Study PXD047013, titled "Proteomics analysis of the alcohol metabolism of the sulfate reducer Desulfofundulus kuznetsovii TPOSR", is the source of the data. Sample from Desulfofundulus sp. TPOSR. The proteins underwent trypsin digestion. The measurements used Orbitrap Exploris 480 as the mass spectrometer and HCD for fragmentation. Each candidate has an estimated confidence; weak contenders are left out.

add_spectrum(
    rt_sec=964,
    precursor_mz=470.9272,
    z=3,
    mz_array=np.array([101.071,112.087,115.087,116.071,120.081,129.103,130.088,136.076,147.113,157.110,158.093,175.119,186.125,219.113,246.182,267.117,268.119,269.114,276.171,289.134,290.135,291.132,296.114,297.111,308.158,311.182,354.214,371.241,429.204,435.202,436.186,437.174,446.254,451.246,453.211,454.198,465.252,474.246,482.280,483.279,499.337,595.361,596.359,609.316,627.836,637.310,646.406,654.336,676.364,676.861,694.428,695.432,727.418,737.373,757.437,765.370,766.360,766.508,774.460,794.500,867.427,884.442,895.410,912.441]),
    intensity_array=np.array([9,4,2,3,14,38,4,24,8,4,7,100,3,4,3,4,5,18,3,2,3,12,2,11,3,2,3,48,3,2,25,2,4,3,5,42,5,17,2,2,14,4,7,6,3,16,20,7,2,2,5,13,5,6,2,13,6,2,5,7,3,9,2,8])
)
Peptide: RPGYYQFKPVR (99%)
Calculated mass: 1409.7568 Da | Share of listed intensity explained: 56% | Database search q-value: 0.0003 | Specificity: one end was not made by the enzyme
Marked peaks: 175.119 (y1); 371.241 (y3); 136.076 (imm. Y); 646.406 (y5); 474.246 (b4); 637.310 (b5); 120.081 (imm. F); 499.337 (y4); 765.370 (b6); 101.071 (imm. Q); 884.442 (a7); 912.441 (b7); 158.093 (y1-NH3); 609.316 (a5); 737.373 (a6); 774.460 (y6); 465.252 (p-NH3+++); 446.254 (a4); 157.110 (y1-H2O); 112.087 (imm. R-NH3); 627.836 (y10++); 276.171 (internal FK); 186.125 (y3++); 354.214 (y3-NH3); 757.437 (y6-NH3); 895.410 (b7-NH3); 311.182 (b3)